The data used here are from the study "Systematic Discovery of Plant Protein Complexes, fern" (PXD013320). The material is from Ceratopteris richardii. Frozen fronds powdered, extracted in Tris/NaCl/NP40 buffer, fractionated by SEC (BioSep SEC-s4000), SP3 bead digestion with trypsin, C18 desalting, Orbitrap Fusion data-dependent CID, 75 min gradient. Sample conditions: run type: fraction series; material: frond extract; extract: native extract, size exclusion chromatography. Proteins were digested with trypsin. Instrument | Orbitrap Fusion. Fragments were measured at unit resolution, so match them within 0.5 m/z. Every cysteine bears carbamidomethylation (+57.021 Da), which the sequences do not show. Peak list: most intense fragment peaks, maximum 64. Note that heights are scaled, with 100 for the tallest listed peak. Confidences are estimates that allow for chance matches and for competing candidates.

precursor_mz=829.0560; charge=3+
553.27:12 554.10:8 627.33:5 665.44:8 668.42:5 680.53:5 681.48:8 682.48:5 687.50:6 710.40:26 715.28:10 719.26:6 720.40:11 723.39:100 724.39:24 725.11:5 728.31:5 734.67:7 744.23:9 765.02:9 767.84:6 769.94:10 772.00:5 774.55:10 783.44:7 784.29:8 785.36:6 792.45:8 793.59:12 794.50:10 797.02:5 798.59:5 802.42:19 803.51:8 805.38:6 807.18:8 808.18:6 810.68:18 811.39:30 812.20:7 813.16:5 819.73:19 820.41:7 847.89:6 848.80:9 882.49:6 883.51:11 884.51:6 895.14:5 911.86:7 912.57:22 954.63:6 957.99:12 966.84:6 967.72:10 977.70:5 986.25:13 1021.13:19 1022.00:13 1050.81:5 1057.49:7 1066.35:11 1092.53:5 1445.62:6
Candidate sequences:
1. DSEIAM(ox)GAFQPAHTMVTEPPSPR | 90%
Elemental formula: C106H165N29O36S2 | Mass error: +1.9 ppm | Cleavages seen: 9 of 22 | Source protein: Phospholipase D (KP509_21G083200, A0A8T2SBY7) | Residues: 688-710 | Neutral mass: 2484.146 Da | Order taken from the database: D1-I4, A5-M6, P11-M15, T17-E18, P19-R23
Ion assignments: [(710.40, "y13^2"), (1021.13, "y19^2"), (802.42, "b15^2"), (793.59, "b15-H2O^2"), (957.99, "b18-H2O^2"), (553.27, "y5"), (883.51, "y16^2"), (720.40, "b7"), (1066.35, "b10"), (774.55, "y14^2"), (911.86, "y17^2"), (783.44, "y7"), (966.84, "b18^2"), (882.49, "y8"), (847.89, "y15^2")]